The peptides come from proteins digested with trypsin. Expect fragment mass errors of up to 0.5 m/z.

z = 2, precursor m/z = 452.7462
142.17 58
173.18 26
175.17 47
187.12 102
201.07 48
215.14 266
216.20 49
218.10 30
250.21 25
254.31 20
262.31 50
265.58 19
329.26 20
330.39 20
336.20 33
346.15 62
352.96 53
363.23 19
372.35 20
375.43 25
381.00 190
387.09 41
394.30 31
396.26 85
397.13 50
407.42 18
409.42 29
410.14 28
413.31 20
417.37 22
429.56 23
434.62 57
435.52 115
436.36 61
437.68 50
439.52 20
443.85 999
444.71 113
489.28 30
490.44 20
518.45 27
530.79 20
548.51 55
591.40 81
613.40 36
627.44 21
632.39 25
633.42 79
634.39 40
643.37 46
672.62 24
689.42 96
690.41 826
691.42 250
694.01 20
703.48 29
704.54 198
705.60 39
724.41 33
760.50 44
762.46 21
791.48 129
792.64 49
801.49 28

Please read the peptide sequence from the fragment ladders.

Precursor (2+) at m/z 452.7462: neutral mass 903.478 Da.

The y-ion series, read from the C-terminus, with a start of 19.018 (water plus a proton):
y1 175.17: +156.15 = R
y2 262.31: +87.14 = S
y3 375.43: +113.12 = L/I
y4 489.28: +113.85 = N
y6 633.42: +144.14 = tentatively G + S, order unknown
y7 690.41: +56.99 = G
y8 791.48: +101.07 = T
End of the y ladder to MH+: 113.01 = L/I

With a proton (1.007) as the starting point, the b ladder from the N-terminus reads:
b2 215.14: +214.13 = tentatively D + V, or L/I + T, order unknown
b 329.26: +114.12 = possibly N, or G + G
b 643.37: +314.11 = tentatively K/Q + W, order unknown
MH+ - H2O - last b ion: 243.10 = tentatively D + K/Q, or E + N, or G + W, or R + S, order unknown

Joining the ladders at b 329.26 and y 633.42: 57.19 = G
Joining the ladders at b 329.26 and y 489.28: 86.95 = S

The matched peptide is ITGGSNISR, calculated mass 903.477 Da. Caveat: nothing in these steps tells L from I.

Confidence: secure
Marked peaks: 175.17: y1 | 262.31: y2 | 375.43: y3 | 489.28: y4 | 633.42: y6 | 690.41: y7 | 791.48: y8 | 396.26: y8(2+) | 215.14: b2 | 329.26: b4 | 643.37: b7 | 187.12: a2 | 443.85: precursor-H2O(2+) | 634.39: y6+i | 691.42: y7+i | 792.64: y8+i